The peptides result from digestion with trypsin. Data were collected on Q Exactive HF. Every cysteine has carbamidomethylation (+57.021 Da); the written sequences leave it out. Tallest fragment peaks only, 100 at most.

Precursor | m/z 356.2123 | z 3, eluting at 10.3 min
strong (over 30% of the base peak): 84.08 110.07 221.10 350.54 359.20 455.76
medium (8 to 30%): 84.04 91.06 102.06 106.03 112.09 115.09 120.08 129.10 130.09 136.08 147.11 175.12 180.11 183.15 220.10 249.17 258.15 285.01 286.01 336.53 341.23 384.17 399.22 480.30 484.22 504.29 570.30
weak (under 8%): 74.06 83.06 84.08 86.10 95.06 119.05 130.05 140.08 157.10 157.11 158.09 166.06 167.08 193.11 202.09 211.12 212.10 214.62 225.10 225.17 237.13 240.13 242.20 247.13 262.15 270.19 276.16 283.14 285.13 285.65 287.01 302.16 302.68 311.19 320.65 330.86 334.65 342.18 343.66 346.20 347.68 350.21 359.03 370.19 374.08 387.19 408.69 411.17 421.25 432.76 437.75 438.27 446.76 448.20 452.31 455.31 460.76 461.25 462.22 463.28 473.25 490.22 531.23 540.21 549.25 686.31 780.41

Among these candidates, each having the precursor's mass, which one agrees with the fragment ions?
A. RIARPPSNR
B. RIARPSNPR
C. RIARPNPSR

Answer: C

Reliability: confident, 99%
Peak assignments: {"86.10": "Imm-L/I", "112.09": "Imm-R-NH3", "157.11": "y1-H2O", "158.09": "y1-NH3", "175.12": "y1", "180.11": "y3++", "242.20": "a2", "262.15": "y2", "270.19": "b2", "285.65": "y5++", "341.23": "b3", "342.18": "y3-NH3", "346.20": "b6-NH3++", "350.21": "parent-H2O+++", "350.54": "parent-NH3+++", "359.20": "y3", "399.22": "y7++", "437.75": "b8-H2O++", "446.76": "b8++", "455.76": "y8++", "473.25": "y4", "480.30": "b4-NH3", "570.30": "y5", "780.41": "y7-NH3"}